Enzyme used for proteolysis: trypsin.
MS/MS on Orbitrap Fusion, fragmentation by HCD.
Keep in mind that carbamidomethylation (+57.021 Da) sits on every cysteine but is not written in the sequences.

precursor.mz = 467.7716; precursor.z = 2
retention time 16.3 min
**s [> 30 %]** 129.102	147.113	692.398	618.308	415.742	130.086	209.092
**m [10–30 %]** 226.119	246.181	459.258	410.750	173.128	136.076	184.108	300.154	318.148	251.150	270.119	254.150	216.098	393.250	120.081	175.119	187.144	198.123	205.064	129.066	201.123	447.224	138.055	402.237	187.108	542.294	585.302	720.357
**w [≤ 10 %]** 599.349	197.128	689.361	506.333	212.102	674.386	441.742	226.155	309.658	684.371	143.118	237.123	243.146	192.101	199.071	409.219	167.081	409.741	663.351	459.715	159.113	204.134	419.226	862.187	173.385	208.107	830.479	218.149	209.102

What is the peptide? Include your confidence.
NKGELFVK (confident)

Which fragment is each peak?
immonium F at 120.081, y1-H2O at 129.102, y1-NH3 at 130.086, y1 at 147.113, b2-NH3 at 226.119, b2 at 243.146, y2 at 246.181, int(GEL) at 300.154, y3 at 393.250, y7-NH3^2 at 402.237, y7^2 at 410.750, int(GELF) at 447.224, parent-NH3^2 at 459.258, y4 at 506.333, b5 at 542.294, y6-H2O at 674.386, b6 at 689.361, y6 at 692.398

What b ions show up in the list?
b2, b5 and b6.

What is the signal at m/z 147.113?
m/z 147.113 is identified as y1, representing the last residue (K), charge 1+.

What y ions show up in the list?
y1, y2, y3, y4, y6 and y7.

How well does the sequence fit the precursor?
The m/z should be 467.7715 in theory, so the error is +0.3 ppm.